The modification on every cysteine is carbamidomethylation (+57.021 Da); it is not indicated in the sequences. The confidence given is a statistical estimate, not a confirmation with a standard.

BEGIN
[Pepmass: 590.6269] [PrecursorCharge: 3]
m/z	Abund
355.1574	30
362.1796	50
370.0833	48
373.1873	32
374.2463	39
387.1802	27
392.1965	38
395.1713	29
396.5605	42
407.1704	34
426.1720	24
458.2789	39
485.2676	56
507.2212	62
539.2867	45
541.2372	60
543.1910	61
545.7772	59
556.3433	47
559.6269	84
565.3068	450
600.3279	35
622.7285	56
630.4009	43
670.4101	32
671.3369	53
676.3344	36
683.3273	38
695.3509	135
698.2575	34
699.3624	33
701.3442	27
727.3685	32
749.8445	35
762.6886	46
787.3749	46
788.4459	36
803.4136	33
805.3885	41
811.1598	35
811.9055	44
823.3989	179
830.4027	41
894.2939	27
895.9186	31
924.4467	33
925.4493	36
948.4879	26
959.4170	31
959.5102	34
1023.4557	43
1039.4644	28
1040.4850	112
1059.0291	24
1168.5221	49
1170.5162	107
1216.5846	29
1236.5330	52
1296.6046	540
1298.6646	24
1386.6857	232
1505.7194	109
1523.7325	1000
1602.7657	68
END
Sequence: FVGGIKEDTEEYNLR
Confidence: 99%
Modified residues: none | Matched intensity: 50% | Bonds covered: 8 of 14 | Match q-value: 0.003 | Measured neutral mass: 1768.859 Da | Cleavage: one end was not made by the enzyme
Peak annotations: 565.31 (y4) | 676.33 (y5-H2O) | 805.39 (y6-H2O) | 811.91 (y14++) | 823.40 (y6) | 924.45 (y7) | 925.45 (y7 13C) | 1039.46 (y8) | 1168.52 (y9) | 1296.60 (y10) | 1505.72 (y13-H2O) | 1523.73 (y13)

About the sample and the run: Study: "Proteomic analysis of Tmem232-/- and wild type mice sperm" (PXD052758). Species sampled: Mus musculus. Recorded for this sample: material: sperm from caudal epididymis; time: 8 weeks old; multiplexed genotypes: Tmem232 knockout and wild type. The proteins had been digested by trypsin. Acquired on timsTOF Pro. Multiply charged fragments may be listed at their singly charged m/z, since the data were charge-deconvoluted.